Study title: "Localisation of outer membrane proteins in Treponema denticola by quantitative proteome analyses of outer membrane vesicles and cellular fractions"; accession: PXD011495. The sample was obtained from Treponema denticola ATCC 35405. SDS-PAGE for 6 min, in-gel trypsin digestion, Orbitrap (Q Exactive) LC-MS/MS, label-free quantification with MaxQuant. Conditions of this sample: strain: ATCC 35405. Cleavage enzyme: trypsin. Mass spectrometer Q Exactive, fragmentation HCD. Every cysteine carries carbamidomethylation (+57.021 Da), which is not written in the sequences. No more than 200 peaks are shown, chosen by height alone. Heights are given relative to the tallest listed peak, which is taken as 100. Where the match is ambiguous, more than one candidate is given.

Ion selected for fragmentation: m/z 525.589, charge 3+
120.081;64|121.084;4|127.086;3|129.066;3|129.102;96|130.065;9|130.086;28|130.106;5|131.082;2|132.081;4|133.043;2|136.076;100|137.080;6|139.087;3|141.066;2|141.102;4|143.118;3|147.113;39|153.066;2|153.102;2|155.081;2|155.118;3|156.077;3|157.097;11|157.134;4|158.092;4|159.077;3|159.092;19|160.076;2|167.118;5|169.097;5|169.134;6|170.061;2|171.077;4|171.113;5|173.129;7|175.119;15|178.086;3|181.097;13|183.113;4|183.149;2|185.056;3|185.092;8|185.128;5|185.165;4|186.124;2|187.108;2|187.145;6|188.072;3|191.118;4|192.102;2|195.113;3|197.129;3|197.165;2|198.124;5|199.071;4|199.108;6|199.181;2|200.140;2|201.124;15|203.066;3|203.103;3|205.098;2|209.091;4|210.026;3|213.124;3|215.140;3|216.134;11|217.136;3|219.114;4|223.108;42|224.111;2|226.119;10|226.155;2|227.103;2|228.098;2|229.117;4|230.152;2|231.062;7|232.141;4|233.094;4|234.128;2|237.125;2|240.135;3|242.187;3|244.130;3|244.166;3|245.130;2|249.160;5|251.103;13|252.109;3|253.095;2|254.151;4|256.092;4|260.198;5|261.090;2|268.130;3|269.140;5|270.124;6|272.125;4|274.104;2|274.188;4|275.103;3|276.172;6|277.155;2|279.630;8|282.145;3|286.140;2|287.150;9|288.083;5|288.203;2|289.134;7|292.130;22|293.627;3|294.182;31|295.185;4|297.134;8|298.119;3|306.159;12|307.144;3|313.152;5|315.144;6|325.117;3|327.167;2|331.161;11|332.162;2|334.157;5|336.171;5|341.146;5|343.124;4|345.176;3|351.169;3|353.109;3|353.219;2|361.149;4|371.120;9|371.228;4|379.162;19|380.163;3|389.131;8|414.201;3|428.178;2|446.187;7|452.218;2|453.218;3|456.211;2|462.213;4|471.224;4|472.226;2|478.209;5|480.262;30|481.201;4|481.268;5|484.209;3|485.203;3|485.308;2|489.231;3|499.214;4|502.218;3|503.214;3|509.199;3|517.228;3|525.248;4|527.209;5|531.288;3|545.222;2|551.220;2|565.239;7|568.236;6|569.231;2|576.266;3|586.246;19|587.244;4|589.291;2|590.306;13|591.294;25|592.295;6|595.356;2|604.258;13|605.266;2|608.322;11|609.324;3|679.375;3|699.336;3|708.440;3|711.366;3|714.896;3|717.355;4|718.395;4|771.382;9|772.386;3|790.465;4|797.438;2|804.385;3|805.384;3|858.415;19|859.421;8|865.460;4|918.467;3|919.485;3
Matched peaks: {"120.081": "F immonium", "121.084": "F immonium 13C", "129.102": "y1-H2O", "130.086": "y1-NH3", "130.106": "y1-H2O 13C", "131.082": "GT-CO internal", "136.076": "Y immonium", "137.080": "Y immonium 13C", "141.066": "GT-H2O internal", "147.113": "y1", "159.077": "GT internal", "159.092": "W immonium", "173.129": "LS-CO internal", "183.113": "LS-H2O internal", "187.145": "TL-CO internal", "197.129": "TL-H2O internal", "198.124": "b2-H2O", "199.108": "b2-NH3", "201.124": "LS internal", "203.066": "DD-CO internal", "215.140": "TL internal", "216.134": "b2", "217.136": "b2 13C", "223.108": "SY-CO internal", "224.111": "SY-CO internal 13C", "231.062": "DD internal", "233.094": "SY-H2O internal", "244.130": "KD internal", "251.103": "SY internal", "252.109": "SY internal 13C", "256.092": "DGT-H2O internal", "274.104": "DGT internal", "276.172": "y2-H2O", "277.155": "y2-NH3", "287.150": "QW-CO internal", "288.083": "DDG internal", "292.130": "YQ internal", "293.627": "b6-H2O^2+", "294.182": "y2", "295.185": "y2 13C", "306.159": "WF-CO internal", "313.152": "b3-H2O", "315.144": "QW internal", "331.161": "b3", "332.162": "b3 13C", "334.157": "WF internal", "361.149": "SYQ-H2O internal", "379.162": "SYQ internal", "380.163": "SYQ internal 13C", "389.131": "DDGT internal", "428.178": "b4-H2O", "446.187": "b4", "462.213": "QWF internal", "478.209": "YQW internal", "480.262": "y3", "481.268": "y3 13C", "485.203": "b5-H2O", "503.214": "b5", "565.239": "SYQW internal", "576.266": "a6", "586.246": "b6-H2O", "587.244": "b6-H2O 13C", "590.306": "y4-H2O", "591.294": "y4-NH3", "592.295": "y4-NH3 13C", "604.258": "b6", "605.266": "b6 13C", "608.322": "y4", "609.324": "y4 13C", "699.336": "b7-H2O", "771.382": "y5", "772.386": "y5 13C", "858.415": "y6", "859.421": "y6 13C"}
Peptide: SKDDGTLSYQWFK (high, 99%)
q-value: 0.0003 | Protein: Conserved domain protein (TDE_2566, Q73JZ9) | Location: 557-569 | Species: Treponema denticola | Stretches of unproven order: S1-K2